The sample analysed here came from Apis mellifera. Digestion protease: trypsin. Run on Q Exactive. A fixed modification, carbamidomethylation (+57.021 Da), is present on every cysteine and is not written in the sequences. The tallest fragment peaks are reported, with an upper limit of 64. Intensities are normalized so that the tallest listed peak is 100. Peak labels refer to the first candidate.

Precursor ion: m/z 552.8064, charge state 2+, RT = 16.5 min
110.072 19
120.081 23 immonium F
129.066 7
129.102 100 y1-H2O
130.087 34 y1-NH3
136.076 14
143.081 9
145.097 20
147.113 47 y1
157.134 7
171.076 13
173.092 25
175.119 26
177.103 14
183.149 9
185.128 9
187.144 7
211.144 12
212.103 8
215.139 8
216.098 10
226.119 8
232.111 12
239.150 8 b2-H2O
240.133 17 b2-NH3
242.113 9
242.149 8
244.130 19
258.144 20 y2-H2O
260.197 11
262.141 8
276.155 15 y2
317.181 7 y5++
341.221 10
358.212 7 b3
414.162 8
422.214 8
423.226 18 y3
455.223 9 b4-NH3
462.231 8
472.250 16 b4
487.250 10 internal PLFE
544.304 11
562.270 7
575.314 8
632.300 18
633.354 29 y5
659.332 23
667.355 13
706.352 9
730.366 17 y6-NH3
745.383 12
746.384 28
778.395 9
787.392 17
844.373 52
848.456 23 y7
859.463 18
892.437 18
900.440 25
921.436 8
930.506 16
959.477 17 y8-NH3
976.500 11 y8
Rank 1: KQTNPLFEK (0.99)
Modified residues: none; Molecular formula: C50H81N13O15; Share of listed intensity explained: 41%; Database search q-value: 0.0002; Species: Apis mellifera; Measured neutral mass: 1103.598 Da